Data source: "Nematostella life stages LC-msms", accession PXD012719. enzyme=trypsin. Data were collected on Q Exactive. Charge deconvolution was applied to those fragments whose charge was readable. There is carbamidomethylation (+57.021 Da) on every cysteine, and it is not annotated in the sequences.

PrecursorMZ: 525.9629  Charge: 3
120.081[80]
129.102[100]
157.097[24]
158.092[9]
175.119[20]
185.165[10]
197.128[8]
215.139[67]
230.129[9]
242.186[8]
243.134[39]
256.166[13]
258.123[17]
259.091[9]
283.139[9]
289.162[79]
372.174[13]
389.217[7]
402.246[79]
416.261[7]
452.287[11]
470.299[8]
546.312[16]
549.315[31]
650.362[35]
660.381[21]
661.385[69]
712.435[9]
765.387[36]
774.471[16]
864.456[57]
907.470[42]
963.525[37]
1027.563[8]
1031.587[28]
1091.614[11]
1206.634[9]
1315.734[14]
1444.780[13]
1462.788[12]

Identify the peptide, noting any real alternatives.
LEEIKVVDTFLGGR (99%)

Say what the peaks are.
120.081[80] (immonium F)
129.102[100] (unassigned)
157.097[24] (unassigned)
158.092[9] (y(1)-NH3)
175.119[20] (y(1))
185.165[10] (unassigned)
197.128[8] (unassigned)
215.139[67] (a(2))
230.129[9] (unassigned)
242.186[8] (IK internal)
243.134[39] (b(2))
256.166[13] (unassigned)
258.123[17] (unassigned)
259.091[9] (EE internal)
283.139[9] (unassigned)
289.162[79] (y(3))
372.174[13] (b(3))
389.217[7] (unassigned)
402.246[79] (y(4))
416.261[7] (unassigned)
452.287[11] (unassigned)
470.299[8] (EIKV internal)
546.312[16] (y(10)++)
549.315[31] (y(5))
650.362[35] (y(6))
660.381[21] (unassigned)
661.385[69] (unassigned)
712.435[9] (unassigned)
765.387[36] (y(7))
774.471[16] (unassigned)
864.456[57] (y(8))
907.470[42] (unassigned)
963.525[37] (y(9))
1027.563[8] (b(9))
1031.587[28] (unassigned)
1091.614[11] (y(10))
1206.634[9] (unassigned)
1315.734[14] (y(12)-H2O)
1444.780[13] (y(13)-H2O)
1462.788[12] (y(13))

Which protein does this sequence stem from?
Amidohydrolase 3 domain-containing protein (NEMVEDRAFT_v1g202708, A7RVE1), residues 538 to 551; number of other genes with the same peptide: 2.

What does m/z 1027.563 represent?
m/z 1027.563 is assigned as b(9), that is, the first 9 residues (LEEIKVVDT), charge 1+.

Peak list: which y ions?
y1, y3, y4, y5, y6, y7, y8, y9, y10 and y13.

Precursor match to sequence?
The calculated m/z equals 525.9629; accordingly, the error equals 0.0 ppm.